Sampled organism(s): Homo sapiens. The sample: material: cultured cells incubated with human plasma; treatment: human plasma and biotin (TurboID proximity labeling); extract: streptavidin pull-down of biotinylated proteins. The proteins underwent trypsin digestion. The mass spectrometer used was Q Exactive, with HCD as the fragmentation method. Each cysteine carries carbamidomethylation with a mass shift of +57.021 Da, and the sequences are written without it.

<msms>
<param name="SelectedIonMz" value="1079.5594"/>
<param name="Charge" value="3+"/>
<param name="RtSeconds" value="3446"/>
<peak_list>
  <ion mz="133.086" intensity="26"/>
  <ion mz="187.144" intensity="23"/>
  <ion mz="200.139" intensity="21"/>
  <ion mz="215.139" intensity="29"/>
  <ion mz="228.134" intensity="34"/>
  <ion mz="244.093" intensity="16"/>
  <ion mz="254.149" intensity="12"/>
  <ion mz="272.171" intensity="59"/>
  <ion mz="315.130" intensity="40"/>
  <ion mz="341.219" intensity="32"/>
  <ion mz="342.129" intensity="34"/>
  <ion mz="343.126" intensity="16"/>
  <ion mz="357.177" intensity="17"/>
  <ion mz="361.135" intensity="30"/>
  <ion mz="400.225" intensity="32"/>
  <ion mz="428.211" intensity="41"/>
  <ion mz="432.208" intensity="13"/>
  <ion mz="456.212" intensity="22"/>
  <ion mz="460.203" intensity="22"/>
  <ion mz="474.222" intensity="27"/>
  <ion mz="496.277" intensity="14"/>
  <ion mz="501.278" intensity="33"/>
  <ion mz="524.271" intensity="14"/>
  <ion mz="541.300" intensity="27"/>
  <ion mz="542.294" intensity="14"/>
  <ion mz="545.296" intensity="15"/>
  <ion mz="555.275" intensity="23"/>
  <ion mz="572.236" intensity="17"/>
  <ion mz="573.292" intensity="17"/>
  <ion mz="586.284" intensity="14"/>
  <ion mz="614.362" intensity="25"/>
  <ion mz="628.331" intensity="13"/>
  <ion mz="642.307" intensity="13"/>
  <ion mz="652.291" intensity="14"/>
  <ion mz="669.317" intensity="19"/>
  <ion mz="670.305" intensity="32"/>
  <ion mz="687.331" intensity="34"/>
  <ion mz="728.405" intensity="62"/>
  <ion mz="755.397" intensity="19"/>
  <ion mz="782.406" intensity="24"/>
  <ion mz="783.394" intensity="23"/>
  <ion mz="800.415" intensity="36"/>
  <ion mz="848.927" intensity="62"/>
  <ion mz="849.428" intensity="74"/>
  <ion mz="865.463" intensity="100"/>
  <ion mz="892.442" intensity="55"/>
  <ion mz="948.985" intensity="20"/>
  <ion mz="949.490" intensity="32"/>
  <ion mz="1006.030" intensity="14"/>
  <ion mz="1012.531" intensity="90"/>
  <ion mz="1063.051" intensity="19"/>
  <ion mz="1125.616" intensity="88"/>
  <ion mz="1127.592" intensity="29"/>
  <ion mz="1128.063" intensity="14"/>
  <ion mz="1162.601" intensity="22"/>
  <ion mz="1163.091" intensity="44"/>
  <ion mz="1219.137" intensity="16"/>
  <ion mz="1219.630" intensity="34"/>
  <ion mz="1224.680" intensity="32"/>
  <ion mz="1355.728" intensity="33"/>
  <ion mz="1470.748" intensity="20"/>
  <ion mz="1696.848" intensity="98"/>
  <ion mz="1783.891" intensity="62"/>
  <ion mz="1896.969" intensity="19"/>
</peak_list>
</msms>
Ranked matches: {"LTGSDVNLLAENLLSPEDMVLFHNLTQPR": "firm"}
Modifications: none; Calculated monoisotopic mass: 3235.6547 Da; Source protein: Low-density lipoprotein receptor (LDLR, P01130); Location: 634-662; Residues whose order the peaks leave open: L1-T2, G3-D5, L9-L13, P16-E17, T26-Q27, P28-R29
Assigned peaks: a(2) at 187.144, internal-NL-CO at 200.139, b(2) at 215.139, internal-NL at 228.134, internal-EN at 244.093, b(3)-H2O at 254.149, y(2) at 272.171, internal-AEN at 315.130, internal-NLL at 341.219, internal-PED at 342.129, internal-ENL at 357.177, internal-TGSD at 361.135, internal-LAEN at 428.211, b(5)-H2O at 456.212, b(5) at 474.222, y(4) at 501.278, a(6) at 545.296, b(6)-H2O at 555.275, internal-PEDMV at 572.236, b(6) at 573.292, y(5) at 614.362, b(7)-H2O at 669.317, b(7)-NH3 at 670.305, b(7) at 687.331, y(6) at 728.405, b(8)-H2O at 782.406, b(8)-NH3 at 783.394, b(8) at 800.415, y(14)^2+ at 848.927, y(14)^2+ M+1 at 849.428, y(7) at 865.463, y(15)^2+ at 892.442, y(16)^2+ at 948.985, y(16)^2+ M+1 at 949.490, y(8) at 1012.531, y(9) at 1125.616, y(21)^2+ at 1219.137, y(21)^2+ M+1 at 1219.630, y(10) at 1224.680, y(11) at 1355.728, y(12) at 1470.748, y(14) at 1696.848, y(15) at 1783.891, y(16) at 1896.969